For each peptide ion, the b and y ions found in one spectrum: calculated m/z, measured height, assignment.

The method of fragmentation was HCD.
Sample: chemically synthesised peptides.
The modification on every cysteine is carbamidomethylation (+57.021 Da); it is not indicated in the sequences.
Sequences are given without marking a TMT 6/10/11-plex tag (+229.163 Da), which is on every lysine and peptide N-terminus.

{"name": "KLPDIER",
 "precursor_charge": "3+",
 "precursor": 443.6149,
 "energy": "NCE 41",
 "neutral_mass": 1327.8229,
 "ms2": [[175.119, 100, "y1"], [294.218, 31, "b1^2"], [304.162, 6, "y2"], [350.760, 21, "b2^2"], [399.286, 2, "b3^2"], [417.246, 67, "y3"], [456.800, 97, "b4^2"], [513.342, 3, "b5^2"], [532.273, 7, "y4"], [629.325, 24, "y5"], [742.409, 9, "y6"], [912.592, 2, "b4"]]}

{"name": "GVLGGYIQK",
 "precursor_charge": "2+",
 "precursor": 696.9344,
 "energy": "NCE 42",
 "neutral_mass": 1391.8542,
 "ms2": [[287.192, 92, "b1"], [376.276, 64, "y1"], [386.260, 100, "b2"], [499.344, 35, "b3"], [504.334, 45, "y2"], [556.366, 21, "b4"], [613.387, 40, "b5"], [617.418, 19, "y3"], [776.450, 42, "b6"], [780.482, 6, "y4"], [837.503, 7, "y5"], [889.534, 14, "b7"], [894.525, 19, "y6"], [1007.609, 11, "y7"], [1017.593, 8, "b8"], [1106.677, 2, "y8"]]}

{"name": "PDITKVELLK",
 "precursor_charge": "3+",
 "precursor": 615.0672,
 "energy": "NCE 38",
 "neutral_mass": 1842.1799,
 "ms2": [[376.276, 86, "y1"], [442.250, 100, "b2"], [489.360, 57, "y2"], [507.323, 29, "b5^2"], [555.334, 14, "b3"], [556.858, 29, "b6^2"], [594.410, 14, "y6^2"], [602.444, 71, "y3"], [621.379, 71, "b7^2"], [644.934, 29, "y7^2"], [677.921, 29, "b8^2"], [701.476, 86, "y8^2"], [731.486, 29, "y4"], [734.463, 29, "b9^2"], [830.555, 29, "y5"]]}

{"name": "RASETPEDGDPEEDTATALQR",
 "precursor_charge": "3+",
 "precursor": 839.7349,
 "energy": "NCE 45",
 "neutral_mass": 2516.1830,
 "ms2": [[175.119, 100, "y1"], [303.178, 12, "y2"], [337.195, 24, "b4^2"], [386.271, 18, "b1"], [387.719, 12, "b5^2"], [416.262, 17, "y3"], [457.308, 9, "b2"], [487.299, 24, "y4"], [500.767, 10, "b7^2"], [544.340, 14, "b3"], [558.280, 48, "b8^2"], [586.791, 10, "b9^2"], [588.346, 25, "y5"], [644.304, 56, "b10^2"], [659.383, 25, "y6"], [673.383, 32, "b4"], [760.431, 66, "y7"], [774.431, 19, "b5"], [875.458, 34, "y8"], [1000.526, 11, "b7"], [1004.501, 44, "y9"], [1115.553, 44, "b8"], [1133.543, 32, "y10"], [1230.596, 47, "y11"], [1287.601, 28, "b10"]]}

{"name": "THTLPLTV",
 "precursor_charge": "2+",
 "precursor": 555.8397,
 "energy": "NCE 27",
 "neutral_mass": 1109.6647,
 "ms2": [[219.134, 21, "y2"], [341.708, 19, "b4^2"], [390.234, 13, "b5^2"], [390.734, 6, "y7^2"], [429.271, 56, "y4"], [446.776, 38, "b6^2"], [468.277, 4, "b2"], [497.300, 21, "b7^2"], [542.355, 2, "y5"], [569.324, 12, "b3"], [682.409, 100, "b4"], [892.545, 10, "b6"]]}

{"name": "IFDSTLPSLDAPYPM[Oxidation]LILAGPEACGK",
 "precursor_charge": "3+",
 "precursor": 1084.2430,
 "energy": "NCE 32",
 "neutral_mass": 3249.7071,
 "ms2": [[343.254, 5, "b1"], [376.276, 11, "y1"], [433.297, 13, "y2"], [445.734, 5, "y6^2"], [474.245, 4, "y7^2"], [593.328, 16, "y3"], [605.350, 15, "b3"], [664.365, 22, "y4"], [692.382, 4, "b4"], [793.429, 22, "b5"], [801.433, 16, "y13^2"], [890.460, 53, "y6"], [906.513, 75, "b6"], [931.491, 4, "y15^2"], [947.482, 100, "y7"], [1018.519, 47, "y8"], [1090.598, 5, "b8"], [1131.603, 33, "y9"], [1203.682, 7, "b9"], [1244.687, 9, "y10"], [1318.709, 20, "b10"], [1389.746, 38, "b11"], [1601.859, 4, "y13"], [1649.862, 15, "b13"]]}

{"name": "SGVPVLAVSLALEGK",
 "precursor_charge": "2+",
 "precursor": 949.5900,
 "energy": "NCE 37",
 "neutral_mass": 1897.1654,
 "ms2": [[317.202, 9, "b1"], [374.224, 42, "b2"], [376.276, 11, "y1"], [433.297, 37, "y2"], [473.292, 100, "b3"], [562.340, 19, "y3"], [570.345, 5, "b4"], [669.413, 24, "b5"], [675.424, 18, "y4"], [746.461, 20, "y5"], [782.497, 19, "b6"], [853.534, 21, "b7"], [859.545, 10, "y6"], [946.577, 27, "y7"], [952.603, 12, "b8"], [1039.635, 8, "b9"], [1045.646, 14, "y8"], [1116.683, 17, "y9"], [1152.719, 3, "b10"], [1223.756, 8, "b11"], [1229.767, 11, "y10"], [1328.835, 2, "y11"], [1336.840, 3, "b12"], [1425.888, 39, "y12"], [1465.883, 4, "b13"], [1581.978, 2, "y14"]]}

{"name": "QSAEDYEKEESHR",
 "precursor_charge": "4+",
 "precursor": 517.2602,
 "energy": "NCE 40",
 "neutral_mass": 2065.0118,
 "ms2": [[156.593, 2, "y2^2"], [175.119, 47, "y1"], [200.109, 3, "y3^2"], [312.178, 8, "y2"], [358.229, 53, "b1"], [399.210, 32, "y3"], [445.261, 100, "b2"], [507.780, 56, "y6^2"], [516.298, 66, "b3"], [528.253, 21, "y4"], [572.301, 45, "y7^2"], [645.341, 31, "b4"], [653.833, 41, "y8^2"], [657.295, 19, "y5"], [705.369, 3, "b8^2"], [711.347, 32, "y9^2"], [760.367, 74, "b5"], [769.891, 1, "b9^2"], [775.868, 13, "y10^2"], [811.386, 1, "y11^2"], [923.431, 6, "b6"], [1052.473, 1, "b7"]]}

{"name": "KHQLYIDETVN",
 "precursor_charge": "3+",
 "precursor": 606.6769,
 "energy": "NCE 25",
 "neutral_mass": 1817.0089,
 "ms2": [[133.061, 98, "y1"], [232.129, 21, "y2"], [483.318, 5, "b4^2"], [564.850, 14, "b5^2"], [621.392, 24, "b6^2"], [678.906, 28, "b7^2"], [743.427, 40, "b8^2"], [793.951, 100, "b9^2"], [843.485, 40, "b10^2"]]}

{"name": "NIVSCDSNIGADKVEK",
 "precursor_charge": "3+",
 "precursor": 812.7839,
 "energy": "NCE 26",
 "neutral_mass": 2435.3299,
 "ms2": [[344.213, 18, "b1"], [376.276, 22, "y1"], [457.297, 26, "b2"], [481.326, 100, "y4^2"], [505.318, 10, "y2"], [538.839, 6, "y5^2"], [556.366, 22, "b3"], [574.358, 6, "y6^2"], [602.869, 15, "y7^2"], [604.387, 7, "y3"], [643.398, 10, "b4"], [659.411, 8, "y8^2"], [716.432, 5, "y9^2"], [759.948, 45, "y10^2"], [803.428, 5, "b5"], [817.462, 6, "y11^2"], [897.477, 10, "y12^2"], [918.455, 30, "b6"], [940.993, 29, "y13^2"], [966.517, 12, "b14^2"], [990.527, 22, "y14^2"], [1031.038, 12, "b15^2"], [1047.069, 14, "y15^2"], [1119.530, 14, "b8"], [1204.730, 11, "y7"], [1232.614, 8, "b9"], [1360.673, 7, "b11"], [1475.700, 22, "b12"]]}

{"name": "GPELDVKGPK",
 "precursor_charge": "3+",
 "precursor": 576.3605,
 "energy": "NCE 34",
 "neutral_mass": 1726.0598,
 "ms2": [[287.192, 10, "b1"], [376.276, 6, "y1"], [444.308, 8, "y4^2"], [473.328, 7, "y2"], [493.842, 100, "y5^2"], [513.287, 9, "b3"], [530.350, 17, "y3"], [551.355, 4, "y6^2"], [599.366, 16, "b7^2"], [607.897, 14, "y7^2"], [626.371, 3, "b4"], [627.877, 9, "b8^2"], [672.419, 2, "y8^2"], [720.945, 9, "y9^2"], [741.398, 44, "b5"], [840.466, 2, "b6"], [887.608, 2, "y4"]]}

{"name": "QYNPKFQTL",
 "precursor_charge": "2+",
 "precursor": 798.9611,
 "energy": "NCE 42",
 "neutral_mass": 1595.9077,
 "ms2": [[132.102, 3, "y1"], [233.150, 2, "y2"], [358.229, 100, "b1"], [361.208, 2, "y3"], [521.292, 37, "b2"], [545.326, 23, "b5^2"], [618.861, 11, "b6^2"], [635.335, 58, "b3"], [682.890, 10, "b7^2"], [733.414, 4, "b8^2"], [865.534, 3, "y5"], [962.587, 28, "y6"], [1076.630, 5, "y7"], [1239.693, 4, "y8"]]}

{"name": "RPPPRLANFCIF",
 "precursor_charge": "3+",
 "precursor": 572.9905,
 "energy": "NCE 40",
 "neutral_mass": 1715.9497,
 "ms2": [[166.086, 76, "y1"], [193.639, 15, "b1^2"], [279.170, 10, "y2"], [290.692, 2, "b3^2"], [386.271, 84, "b1"], [417.269, 19, "b5^2"], [473.811, 2, "b6^2"], [509.330, 9, "b7^2"], [566.351, 100, "b8^2"], [639.885, 56, "b9^2"], [719.901, 19, "b10^2"], [776.443, 1, "b11^2"], [1131.695, 2, "b8"], [1137.587, 1, "y9"], [1331.693, 2, "y11"]]}